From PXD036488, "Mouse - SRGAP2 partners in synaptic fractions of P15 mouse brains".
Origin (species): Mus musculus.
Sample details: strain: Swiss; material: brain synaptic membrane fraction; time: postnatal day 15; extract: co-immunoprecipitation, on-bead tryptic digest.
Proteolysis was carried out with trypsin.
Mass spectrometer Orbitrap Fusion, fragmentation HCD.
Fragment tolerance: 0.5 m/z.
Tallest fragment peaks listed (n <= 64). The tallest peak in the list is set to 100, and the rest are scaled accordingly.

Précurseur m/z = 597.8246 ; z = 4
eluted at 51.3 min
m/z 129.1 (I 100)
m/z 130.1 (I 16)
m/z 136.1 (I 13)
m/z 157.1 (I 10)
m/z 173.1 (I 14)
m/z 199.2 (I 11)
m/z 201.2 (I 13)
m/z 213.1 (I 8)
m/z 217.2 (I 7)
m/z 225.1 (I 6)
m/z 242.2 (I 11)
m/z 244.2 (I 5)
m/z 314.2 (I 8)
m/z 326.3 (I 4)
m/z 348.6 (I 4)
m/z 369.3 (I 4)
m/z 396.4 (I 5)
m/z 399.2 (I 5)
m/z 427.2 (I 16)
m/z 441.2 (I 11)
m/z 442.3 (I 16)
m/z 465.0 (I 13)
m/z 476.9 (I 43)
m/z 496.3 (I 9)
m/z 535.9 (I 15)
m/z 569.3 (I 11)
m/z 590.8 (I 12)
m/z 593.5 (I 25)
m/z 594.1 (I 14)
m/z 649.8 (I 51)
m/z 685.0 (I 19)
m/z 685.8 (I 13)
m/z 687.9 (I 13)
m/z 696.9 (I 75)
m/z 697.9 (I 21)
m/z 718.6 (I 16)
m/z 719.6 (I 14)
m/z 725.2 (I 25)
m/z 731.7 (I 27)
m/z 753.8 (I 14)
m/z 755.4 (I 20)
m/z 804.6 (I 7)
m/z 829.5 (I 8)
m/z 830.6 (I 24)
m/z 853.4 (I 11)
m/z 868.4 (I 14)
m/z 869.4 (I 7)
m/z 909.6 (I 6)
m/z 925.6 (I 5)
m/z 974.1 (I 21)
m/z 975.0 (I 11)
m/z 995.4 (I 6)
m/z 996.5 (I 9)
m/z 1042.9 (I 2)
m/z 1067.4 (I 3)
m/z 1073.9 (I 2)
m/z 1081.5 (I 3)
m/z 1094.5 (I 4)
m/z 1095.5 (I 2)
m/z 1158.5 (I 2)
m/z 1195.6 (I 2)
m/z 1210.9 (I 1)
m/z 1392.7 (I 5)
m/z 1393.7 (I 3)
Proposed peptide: KLSLPTDLKPDLDVKDNSFSR
Match probability: 99%
Other contenders: none in contention
Modified residues: none | Monoisotopic mass: 2387.2696 Da | Precursor mass error: -0.1 ppm | Share of listed intensity explained: 45% | Bond coverage: 12 of 20 | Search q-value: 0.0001 | Protein's organism: Mus musculus
Ions assigned:
  157.1 y1-H2O
  225.1 b2-NH3
  242.2 b2
  244.2 y2-H2O
  442.3 b4
  465.0 y12³⁺
  476.9 y8²⁺
  496.3 y4
  590.8 y10²⁺
  593.5 p-H2O⁴⁺
  649.8 y17³⁺
  696.9 y12²⁺
  725.2 y6
  755.4 b7
  853.4 y7
  868.4 b8
  869.4 b8 13C
  925.6 y16²⁺
  974.1 y17²⁺
  996.5 b9
  1067.4 y9
  1073.9 y19²⁺
  1392.7 y12
  1393.7 y12 13C